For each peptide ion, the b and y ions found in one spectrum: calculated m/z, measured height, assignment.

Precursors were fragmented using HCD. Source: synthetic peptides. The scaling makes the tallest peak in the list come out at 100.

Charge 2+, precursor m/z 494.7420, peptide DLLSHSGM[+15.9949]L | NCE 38
132.10/82 <y1>,
229.12/100 <b2>,
279.14/12 <y2>,
342.20/15 <b3>,
560.25/25 <y5>,
647.28/20 <y6>,
710.35/17 <b7>,
760.37/17 <y7>

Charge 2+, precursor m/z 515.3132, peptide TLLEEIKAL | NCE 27
132.10/6 <y1>,
203.14/8 <y2>,
215.14/89 <b2>,
328.22/10 <b3>,
331.23/23 <y3>,
408.25/16 <y7^2+>,
444.32/15 <y4>,
449.77/1 <b8^2+>,
457.27/9 <b4>,
464.79/2 <y8^2+>,
573.36/23 <y5>,
586.31/6 <b5>,
699.39/3 <b6>,
702.40/50 <y6>,
815.49/100 <y7>,
827.49/1 <b7>,
898.52/6 <b8>,
928.57/3 <y8>

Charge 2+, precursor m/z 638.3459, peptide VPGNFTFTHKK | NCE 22
147.11/4 <y1>,
197.13/5 <b2>,
275.21/5 <y2>,
368.19/3 <b4>,
412.27/2 <y3>,
501.25/1 <b9^2+>,
511.77/1 <y8^2+>,
513.31/3 <y4>,
515.26/3 <b5>,
540.29/10 <y9^2+>,
565.29/23 <b10^2+>,
588.81/100 <y10^2+>,
660.38/3 <y5>,
761.43/6 <y6>,
864.43/1 <b8>,
908.50/4 <y7>,
1001.48/3 <b9>,
1022.54/1 <y8>,
1079.56/11 <y9>,
1129.58/2 <b10>,
1176.62/1 <y10>

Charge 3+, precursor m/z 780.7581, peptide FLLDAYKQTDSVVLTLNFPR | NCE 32
175.12/7 <y1>,
261.16/50 <b2>,
272.17/24 <y2>,
374.24/6 <b3>,
419.24/16 <y3>,
430.75/3 <y7^2+>,
480.29/2 <y8^2+>,
489.27/7 <b4>,
490.27/3 <b8^2+>,
533.28/48 <y4>,
598.30/8 <b10^2+>,
641.82/15 <b11^2+>,
646.37/49 <y5>,
681.37/2 <y12^2+>,
691.35/7 <b12^2+>,
723.37/11 <b6>,
740.89/3 <b13^2+>,
747.41/100 <y6>,
809.45/5 <y14^2+>,
851.47/5 <b7>,
860.50/95 <y7>,
959.57/58 <y8>,
979.52/4 <b8>,
984.02/5 <y17^2+>,
1040.56/12 <y18^2+>,
1058.64/4 <y9>,
1145.67/5 <y10>,
1195.60/6 <b10>,
1260.69/4 <y11>,
1282.63/14 <b11>,
1381.70/15 <b12>,
1480.77/4 <b13>,
1489.80/4 <y13>

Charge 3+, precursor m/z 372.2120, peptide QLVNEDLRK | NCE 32
147.11/12 <y1>,
208.65/35 <y3^2+>,
242.15/4 <b2>,
266.17/9 <y4^2+>,
303.21/20 <y2>,
330.69/6 <y5^2+>,
341.22/3 <b3>,
387.71/33 <y6^2+>,
416.30/100 <y3>,
437.24/43 <y7^2+>,
455.26/1 <b4>,
484.76/2 <b8^2+>,
531.32/63 <y4>,
660.37/41 <y5>,
774.41/54 <y6>,
873.48/3 <y7>

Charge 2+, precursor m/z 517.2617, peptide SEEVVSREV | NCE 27
118.09/2 <y1>,
217.08/78 <b2>,
247.13/1 <y2>,
295.17/5 <y5^2+>,
344.70/1 <y6^2+>,
346.12/64 <b3>,
394.20/2 <b7^2+>,
403.23/8 <y3>,
409.22/3 <y7^2+>,
445.19/28 <b4>,
458.72/3 <b8^2+>,
473.75/1 <y8^2+>,
490.26/66 <y4>,
544.26/5 <b5>,
589.33/100 <y5>,
631.29/1 <b6>,
688.40/53 <y6>,
787.39/5 <b7>,
817.44/69 <y7>,
916.44/4 <b8>,
946.48/1 <y8>

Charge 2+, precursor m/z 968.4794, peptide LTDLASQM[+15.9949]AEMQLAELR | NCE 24
175.12/22 <y1>,
215.14/8 <b2>,
288.20/19 <y2>,
330.17/39 <b3>,
417.25/34 <y3>,
443.25/13 <b4>,
488.28/36 <y4>,
514.29/22 <b5>,
601.32/8 <b6>,
601.37/22 <y5>,
711.84/9 <y12^2+>,
729.38/7 <b7>,
729.43/24 <y6>,
747.36/9 <y13^2+>,
803.90/17 <y14^2+>,
861.41/68 <y15^2+>,
876.41/7 <b8>,
911.94/7 <y16^2+>,
947.45/6 <b9>,
989.51/25 <y8>,
1060.55/54 <y9>,
1076.49/11 <b10>,
1207.58/47 <y10>,
1335.64/38 <y11>,
1422.67/100 <y12>,
1448.68/11 <b13>,
1493.71/43 <y13>,
1519.71/7 <b14>,
1606.79/5 <y14>,
1648.76/7 <b15>

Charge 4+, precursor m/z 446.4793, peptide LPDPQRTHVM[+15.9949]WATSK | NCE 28
147.11/15 <y1>,
211.14/2 <b2>,
234.14/8 <y2>,
326.17/2 <b3>,
335.19/6 <y3>,
406.23/4 <y4>,
419.71/1 <y7^2+>,
486.58/68 <y12^3+>,
524.92/15 <y13^3+>,
546.27/13 <b14^3+>,
557.28/100 <y14^3+>,
592.31/7 <y5>,
596.30/2 <b10^2+>,
729.37/61 <y12^2+>,
739.34/4 <y6>,
786.88/12 <y13^2+>

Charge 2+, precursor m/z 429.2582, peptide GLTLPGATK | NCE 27
147.11/2 <y1>,
171.11/18 <b2>,
237.14/5 <y5^2+>,
248.16/3 <y2>,
272.16/14 <b3>,
293.68/1 <y6^2+>,
319.20/1 <y3>,
344.21/1 <y7^2+>,
376.22/3 <y4>,
385.24/1 <b4>,
400.75/1 <y8^2+>,
473.27/100 <y5>,
586.36/18 <y6>,
687.40/53 <y7>,
711.40/1 <b8>

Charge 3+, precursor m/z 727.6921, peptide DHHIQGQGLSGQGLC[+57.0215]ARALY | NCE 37
182.08/47 <y1>,
253.09/41 <b2>,
295.17/6 <y2>,
316.15/19 <b5^2+>,
344.66/10 <b6^2+>,
390.15/89 <b3>,
408.69/15 <b7^2+>,
437.20/47 <b8^2+>,
493.74/4 <b9^2+>,
503.24/42 <b4>,
522.30/8 <y4>,
537.26/4 <b10^2+>,
593.34/30 <y5>,
631.29/27 <b5>,
683.35/5 <y13^2+>,
688.32/14 <b6>,
753.37/72 <y6>,
816.37/17 <b7>,
830.39/5 <b16^2+>,
866.46/24 <y7>,
873.40/42 <b8>,
923.48/100 <y8>,
986.48/21 <b9>,
1051.54/13 <y9>,
1073.51/6 <b10>,
1108.56/27 <y10>,
1195.59/37 <y11>

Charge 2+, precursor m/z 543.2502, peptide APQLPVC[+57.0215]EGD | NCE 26
134.04/54 <y1>,
191.07/65 <y2>,
297.16/25 <b3>,
320.11/8 <y3>,
410.24/85 <b4>,
480.14/43 <y4>,
507.29/6 <b5>,
606.36/65 <b6>,
676.26/100 <y6>,
766.39/33 <b7>,
895.43/44 <b8>,
952.46/16 <b9>

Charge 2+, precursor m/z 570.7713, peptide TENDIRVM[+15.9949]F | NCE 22
166.09/7 <y1>,
231.10/75 <b2>,
313.12/13 <y2>,
345.14/6 <b3>,
412.19/9 <y3>,
414.71/2 <b7^2+>,
455.73/9 <y7^2+>,
460.17/14 <b4>,
488.23/35 <b8^2+>,
520.25/7 <y8^2+>,
568.29/30 <y4>,
573.25/5 <b5>,
681.38/23 <y5>,
729.35/10 <b6>,
796.40/18 <y6>,
828.42/12 <b7>,
910.45/100 <y7>,
975.46/6 <b8>,
1039.49/3 <y8>

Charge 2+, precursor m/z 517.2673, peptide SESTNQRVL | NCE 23
132.10/6 <y1>,
217.08/74 <b2>,
231.17/7 <y2>,
304.11/12 <b3>,
315.19/2 <y5^2+>,
365.71/2 <y6^2+>,
387.27/11 <y3>,
402.19/14 <b7^2+>,
405.16/2 <b4>,
409.23/29 <y7^2+>,
451.72/21 <b8^2+>,
473.75/4 <y8^2+>,
515.33/15 <y4>,
519.20/2 <b5>,
629.37/27 <y5>,
647.26/2 <b6>,
730.42/21 <y6>,
803.36/10 <b7>,
817.45/100 <y7>,
902.43/5 <b8>,
946.50/1 <y8>

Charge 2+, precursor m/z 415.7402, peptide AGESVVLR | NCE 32
129.07/34 <b2>,
175.12/38 <y1>,
243.67/2 <y4^2+>,
258.11/9 <b3>,
287.19/1 <y5^2+>,
288.20/29 <y2>,
345.14/3 <b4>,
387.27/58 <y3>,
486.34/34 <y4>,
573.37/100 <y5>,
702.41/25 <y6>,
759.44/37 <y7>